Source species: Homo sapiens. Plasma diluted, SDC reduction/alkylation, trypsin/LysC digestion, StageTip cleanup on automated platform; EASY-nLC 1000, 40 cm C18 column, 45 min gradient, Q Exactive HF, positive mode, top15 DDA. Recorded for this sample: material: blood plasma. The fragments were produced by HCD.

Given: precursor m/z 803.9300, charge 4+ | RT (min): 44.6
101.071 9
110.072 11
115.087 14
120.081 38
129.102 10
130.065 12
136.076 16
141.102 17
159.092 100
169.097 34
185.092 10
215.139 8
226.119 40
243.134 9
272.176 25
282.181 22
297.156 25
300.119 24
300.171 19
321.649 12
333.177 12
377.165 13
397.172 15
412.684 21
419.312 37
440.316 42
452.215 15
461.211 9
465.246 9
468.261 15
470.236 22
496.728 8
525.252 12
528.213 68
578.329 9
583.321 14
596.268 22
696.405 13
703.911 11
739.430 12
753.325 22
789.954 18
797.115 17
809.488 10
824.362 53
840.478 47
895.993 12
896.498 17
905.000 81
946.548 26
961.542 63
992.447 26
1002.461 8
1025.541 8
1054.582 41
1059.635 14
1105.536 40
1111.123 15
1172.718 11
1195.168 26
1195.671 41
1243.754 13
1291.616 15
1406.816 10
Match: PSDPMPQAPALWIETTAYALLHLLLHEGK (confidence 0.99)
PTMs: none; Calculated monoisotopic mass: 3211.6740 Da; Precursor error: +5.3 ppm; Backbone bonds with an ion: 23 of 28; Residues whose order the peaks leave open: P1-S2, P6-Q7, P9-A10, E27-K29
Peak annotations: 333.177 (y3); 470.236 (y4); 583.321 (y5); 696.405 (y6); 809.488 (y7); 946.548 (y8); 1059.635 (y9); 1172.718 (y10); 1243.754 (y11); 1406.816 (y12); 703.911 (y12++); 739.430 (y13++); 789.954 (y14++); 840.478 (y15++); 905.000 (y16++); 961.542 (y17++); 1054.582 (y18++); 1111.123 (y19++); 1195.168 (y21++); 797.115 (y21+++); 185.092 (b2); 300.119 (b3); 397.172 (b4); 528.213 (b5); 753.325 (b7); 824.362 (b8); 992.447 (b10); 1105.536 (b11); 1291.616 (b12); 129.102 (y1-H2O); 895.993 (y16-H2O++); 141.102 (internal-AP-CO); 169.097 (internal-AP); 215.139 (internal-IE-CO); 226.119 (internal-PQ); 243.134 (internal-IE); 272.176 (internal-LW-CO); 282.181 (internal-PAL); 297.156 (internal-PQA); 300.171 (internal-LW); 465.246 (internal-PQAPA); 468.261 (internal-PALW); 525.252 (internal-PMPQA); 578.329 (internal-PQAPAL); 101.071 (imm. Q); 110.072 (imm. H); 136.076 (imm. Y); 159.092 (imm. W); 896.498 (y16-H2O++ iso1); 1195.671 (y21++ iso1)